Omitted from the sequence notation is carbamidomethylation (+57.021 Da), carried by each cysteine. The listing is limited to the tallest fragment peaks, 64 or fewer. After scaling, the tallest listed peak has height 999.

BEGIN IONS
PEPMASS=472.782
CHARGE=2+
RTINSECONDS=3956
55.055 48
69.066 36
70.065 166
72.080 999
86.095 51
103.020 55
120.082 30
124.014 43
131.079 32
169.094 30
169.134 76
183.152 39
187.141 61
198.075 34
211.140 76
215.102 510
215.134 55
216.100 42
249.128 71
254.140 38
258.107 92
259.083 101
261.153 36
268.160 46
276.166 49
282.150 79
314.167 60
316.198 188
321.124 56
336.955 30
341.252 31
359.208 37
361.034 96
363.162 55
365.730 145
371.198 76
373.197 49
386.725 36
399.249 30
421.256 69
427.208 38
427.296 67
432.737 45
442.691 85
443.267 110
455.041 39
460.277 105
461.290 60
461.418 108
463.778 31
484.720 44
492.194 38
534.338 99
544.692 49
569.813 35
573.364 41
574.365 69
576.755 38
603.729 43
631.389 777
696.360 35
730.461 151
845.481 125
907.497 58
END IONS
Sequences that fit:
  VDVPLVFR: 99%
Modified residues: none | Elemental formula: C45H73N11O11 | Theoretical neutral mass: 943.5491 Da | Cleavages seen: 5 of 7 | From protein: 50S ribosomal protein L25 (L484_005180, W9QX27) | Residues: 179-186 | Measured neutral mass: 943.549 Da | Stretches of unproven order: V6-R8
Identified fragments: {"72.080": "imm(V)", "631.389": "y5", "215.102": "b2", "316.198": "y5^2+", "70.065": "imm(P)", "730.461": "y6", "365.730": "y6^2+", "845.481": "y7", "534.338": "y4", "421.256": "y3", "314.167": "b3", "86.095": "imm(L/I)", "463.778": "p-18^2+", "120.082": "imm(F)"}

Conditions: This one is from Morus alba. The sample: material: suspension culture cells; extract: total protein, phenol extraction, tryptic digest; time: 72 h. The proteins were cleaved with trypsin. The instrument was 6550 iFunnel Q-TOF LC/MS, and the fragmentation method was CID.